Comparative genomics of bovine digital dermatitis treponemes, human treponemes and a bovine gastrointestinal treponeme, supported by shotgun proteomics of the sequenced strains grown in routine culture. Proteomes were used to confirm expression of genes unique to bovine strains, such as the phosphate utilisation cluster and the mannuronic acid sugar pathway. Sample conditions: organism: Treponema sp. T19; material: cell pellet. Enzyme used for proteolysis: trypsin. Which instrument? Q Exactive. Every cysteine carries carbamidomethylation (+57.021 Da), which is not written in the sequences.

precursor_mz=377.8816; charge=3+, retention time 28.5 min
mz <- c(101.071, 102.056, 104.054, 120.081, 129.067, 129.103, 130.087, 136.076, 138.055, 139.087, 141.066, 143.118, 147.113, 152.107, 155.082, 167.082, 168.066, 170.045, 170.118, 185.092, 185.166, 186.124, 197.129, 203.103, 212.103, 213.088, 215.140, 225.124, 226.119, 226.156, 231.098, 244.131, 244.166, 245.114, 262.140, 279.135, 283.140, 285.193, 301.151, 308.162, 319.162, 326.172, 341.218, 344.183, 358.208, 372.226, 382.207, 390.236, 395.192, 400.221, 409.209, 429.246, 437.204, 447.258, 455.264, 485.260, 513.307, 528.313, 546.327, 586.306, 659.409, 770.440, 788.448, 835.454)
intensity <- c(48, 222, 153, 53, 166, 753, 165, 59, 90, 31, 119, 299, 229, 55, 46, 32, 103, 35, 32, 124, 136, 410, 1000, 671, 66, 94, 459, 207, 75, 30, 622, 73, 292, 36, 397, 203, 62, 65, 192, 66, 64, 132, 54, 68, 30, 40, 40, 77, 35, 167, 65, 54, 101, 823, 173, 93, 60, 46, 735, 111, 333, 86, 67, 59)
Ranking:
#1 ELTEIVGKDK (99%)
Chemical formula: C49H86N12O18 | Theoretical neutral mass: 1130.6183 Da | Observed mass: 1130.623 Da | Residues the ladder does not order: E1-T3
Ion assignments:
- 147.11: y1
- 262.14: y2
- 390.24: y3
- 447.26: y4
- 546.33: y5
- 659.41: y6
- 788.45: y7
- 344.18: b3
- 586.31: b5
- 129.10: y1-H2O
- 130.09: y1-NH3
- 244.13: y2-H2O
- 245.11: y2-NH3
- 372.23: y3-H2O
- 429.25: y4-H2O
- 528.31: y5-H2O
- 770.44: y7-H2O
- 225.12: b2-H2O
- 326.17: b3-H2O
- 102.06: a1
- 215.14: a2
- 285.19: int. VGK
- 301.15: int. GKD
- 400.22: int. VGKD